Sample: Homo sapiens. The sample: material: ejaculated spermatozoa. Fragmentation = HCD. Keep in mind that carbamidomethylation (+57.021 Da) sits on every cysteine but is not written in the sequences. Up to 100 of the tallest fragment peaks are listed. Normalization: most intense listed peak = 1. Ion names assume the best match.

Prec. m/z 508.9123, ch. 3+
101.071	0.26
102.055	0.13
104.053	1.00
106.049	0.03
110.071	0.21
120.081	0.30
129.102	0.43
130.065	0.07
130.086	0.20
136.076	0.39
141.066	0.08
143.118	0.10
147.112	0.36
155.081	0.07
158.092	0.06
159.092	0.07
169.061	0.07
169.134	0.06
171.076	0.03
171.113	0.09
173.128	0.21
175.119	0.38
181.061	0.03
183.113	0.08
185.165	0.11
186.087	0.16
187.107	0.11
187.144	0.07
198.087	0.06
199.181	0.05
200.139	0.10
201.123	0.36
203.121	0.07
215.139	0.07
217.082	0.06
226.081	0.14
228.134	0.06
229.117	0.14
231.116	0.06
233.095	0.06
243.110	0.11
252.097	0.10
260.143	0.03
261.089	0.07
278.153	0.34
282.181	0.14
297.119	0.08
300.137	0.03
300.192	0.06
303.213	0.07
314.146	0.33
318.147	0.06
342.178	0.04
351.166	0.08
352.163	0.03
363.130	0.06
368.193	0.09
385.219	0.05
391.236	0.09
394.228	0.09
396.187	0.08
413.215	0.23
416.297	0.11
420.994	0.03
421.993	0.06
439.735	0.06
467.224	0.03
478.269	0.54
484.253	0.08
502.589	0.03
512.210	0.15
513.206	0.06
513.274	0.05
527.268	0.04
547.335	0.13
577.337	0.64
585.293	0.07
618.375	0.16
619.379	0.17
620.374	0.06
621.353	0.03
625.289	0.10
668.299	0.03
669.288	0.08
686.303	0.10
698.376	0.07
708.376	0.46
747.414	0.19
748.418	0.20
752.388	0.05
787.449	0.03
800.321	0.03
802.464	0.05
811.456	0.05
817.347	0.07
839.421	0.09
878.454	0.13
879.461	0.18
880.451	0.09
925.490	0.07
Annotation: 101.071 [imm(Q)]; 104.053 [imm(M)]; 129.102 [y1-18]; 130.086 [y1-17]; 147.112 [y1]; 158.092 [a2]; 169.061 [b2-17]; 186.087 [b2]; 260.143 [y2-18]; 278.153 [y2]; 282.181 [internal-VSL-18]; 297.119 [b3-17]; 300.137 [internal-MVS-18]; 300.192 [internal-VSL]; 314.146 [b3]; 318.147 [internal-MVS]; 342.178 [internal-NQV]; 385.219 [a4]; 391.236 [y3]; 396.187 [b4-17]; 413.215 [b4]; 467.224 [b5-17]; 478.269 [y4]; 484.253 [b5]; 577.337 [y5]; 668.299 [b7-18]; 669.288 [b7-17]; 686.303 [b7]; 708.376 [y6]; 800.321 [b8-17]; 817.347 [b8]; 839.421 [y7]
Match: ANQVASDMMVSLMK, probability 0.99
Modified residues: none; Elemental formula: C62H109N17O21S3; Monoisotopic mass: 1523.7146 Da; Explained intensity: 47%; Bond coverage: 11 of 13; Protein: A-kinase anchor protein 4 (AKAP4, Q5JQC9); Location: 337-350; Precursor neutral mass: 1523.715 Da; Order not fixed by the main ion series: A1-N2, S6-D7